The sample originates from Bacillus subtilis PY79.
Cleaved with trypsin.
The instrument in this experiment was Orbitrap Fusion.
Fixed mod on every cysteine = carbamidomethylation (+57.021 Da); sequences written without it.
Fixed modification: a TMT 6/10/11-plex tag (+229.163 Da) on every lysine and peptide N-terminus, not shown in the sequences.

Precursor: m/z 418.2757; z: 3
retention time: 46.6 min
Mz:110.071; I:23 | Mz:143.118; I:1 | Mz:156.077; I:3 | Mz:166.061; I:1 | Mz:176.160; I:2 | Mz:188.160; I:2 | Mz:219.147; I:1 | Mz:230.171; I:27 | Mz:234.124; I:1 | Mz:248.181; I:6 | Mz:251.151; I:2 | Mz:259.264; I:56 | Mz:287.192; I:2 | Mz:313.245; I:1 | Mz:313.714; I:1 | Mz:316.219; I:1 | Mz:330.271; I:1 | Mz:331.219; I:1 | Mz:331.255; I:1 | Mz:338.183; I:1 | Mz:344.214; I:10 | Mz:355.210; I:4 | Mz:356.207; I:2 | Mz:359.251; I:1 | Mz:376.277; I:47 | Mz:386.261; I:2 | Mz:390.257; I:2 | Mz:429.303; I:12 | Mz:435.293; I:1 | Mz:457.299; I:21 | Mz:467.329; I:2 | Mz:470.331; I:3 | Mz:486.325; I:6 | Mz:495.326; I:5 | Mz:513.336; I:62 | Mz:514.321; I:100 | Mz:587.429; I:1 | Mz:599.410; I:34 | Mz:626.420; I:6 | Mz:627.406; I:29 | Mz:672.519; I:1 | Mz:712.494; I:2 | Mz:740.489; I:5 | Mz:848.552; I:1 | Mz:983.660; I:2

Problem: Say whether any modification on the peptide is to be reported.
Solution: No.

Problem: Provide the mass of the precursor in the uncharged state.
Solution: With 1.00728 as the proton mass, (m/z − 1.00728) × 3 = 1251.805 Da.

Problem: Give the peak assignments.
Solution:
514.32  b4
513.34  y2
376.28  y1
599.41  a5
627.41  b5
230.17  tag ion
110.07  imm H
457.30  b3
429.30  a3
344.21  b2
626.42  y3
486.33  a4
740.49  b6
495.33  y2-H2O
287.19  b1
712.49  a6
390.26  y5-NH3²⁺
251.15  int(IH)
316.22  a2
359.25  y1-NH3
313.71  y3²⁺

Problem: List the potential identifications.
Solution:
#1 GGLGIIHK: 99%

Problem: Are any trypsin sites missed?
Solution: There are none.

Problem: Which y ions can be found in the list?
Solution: y1, y2 and y3.